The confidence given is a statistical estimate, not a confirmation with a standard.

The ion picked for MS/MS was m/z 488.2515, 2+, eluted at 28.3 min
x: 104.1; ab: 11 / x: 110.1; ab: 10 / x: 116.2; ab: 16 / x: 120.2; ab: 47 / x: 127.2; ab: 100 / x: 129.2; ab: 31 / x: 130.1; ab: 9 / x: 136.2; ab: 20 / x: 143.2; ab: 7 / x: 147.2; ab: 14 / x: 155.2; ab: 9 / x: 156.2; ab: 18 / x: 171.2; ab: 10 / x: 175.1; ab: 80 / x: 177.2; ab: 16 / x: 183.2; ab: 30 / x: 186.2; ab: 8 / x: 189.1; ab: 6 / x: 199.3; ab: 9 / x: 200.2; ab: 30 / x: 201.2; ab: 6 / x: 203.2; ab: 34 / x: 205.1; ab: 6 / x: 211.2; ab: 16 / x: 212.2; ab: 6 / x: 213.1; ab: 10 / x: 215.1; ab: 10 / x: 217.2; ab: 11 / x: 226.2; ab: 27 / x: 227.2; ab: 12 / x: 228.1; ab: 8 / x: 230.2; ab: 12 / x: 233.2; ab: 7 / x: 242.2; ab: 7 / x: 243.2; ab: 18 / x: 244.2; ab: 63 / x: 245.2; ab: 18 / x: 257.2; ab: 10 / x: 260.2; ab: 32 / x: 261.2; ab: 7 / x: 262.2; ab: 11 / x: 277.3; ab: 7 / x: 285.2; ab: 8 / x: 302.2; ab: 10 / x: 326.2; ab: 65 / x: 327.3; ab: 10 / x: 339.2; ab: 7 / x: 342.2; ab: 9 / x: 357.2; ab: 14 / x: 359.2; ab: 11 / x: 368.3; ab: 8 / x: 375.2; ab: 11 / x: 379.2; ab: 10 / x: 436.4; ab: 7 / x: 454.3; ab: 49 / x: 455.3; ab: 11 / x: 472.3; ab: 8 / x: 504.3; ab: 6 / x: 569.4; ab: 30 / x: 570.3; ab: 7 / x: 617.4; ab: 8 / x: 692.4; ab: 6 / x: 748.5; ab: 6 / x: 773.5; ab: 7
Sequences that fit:
1) AMGFPLDKP (confident, 99%)
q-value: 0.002
Protein match: Hexamerin 70b (Hex70b, Q6J4Q1)
Position in protein: 645-653
Peptide ends: one end was not made by the enzyme
Order not fixed by the main ion series: A1-M2
Fragment assignments: 116.2 is y1, 244.2 is y2, 359.2 is y3, 472.3 is y4, 569.4 is y5, 285.2 is y5^2, 773.5 is y7, 203.2 is b2, 260.2 is b3, 504.3 is b5, 617.4 is b6, 226.2 is y2-H2O, 342.2 is y3-NH3, 242.2 is b3-H2O, 175.1 is a2, 379.2 is a4, 104.1 is immonium M, 120.2 is immonium F, 570.3 is y5 isotope

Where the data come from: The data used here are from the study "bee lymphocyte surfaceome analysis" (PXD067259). The sample under study is from Apis mellifera. Conditions of this sample: material: hemocytes; extract: cell-surface tryptic shaving peptides. Digest: trypsin. Spectra were recorded on Orbitrap Exploris 240 using HCD fragmentation. Fragment tolerance: 0.5 m/z.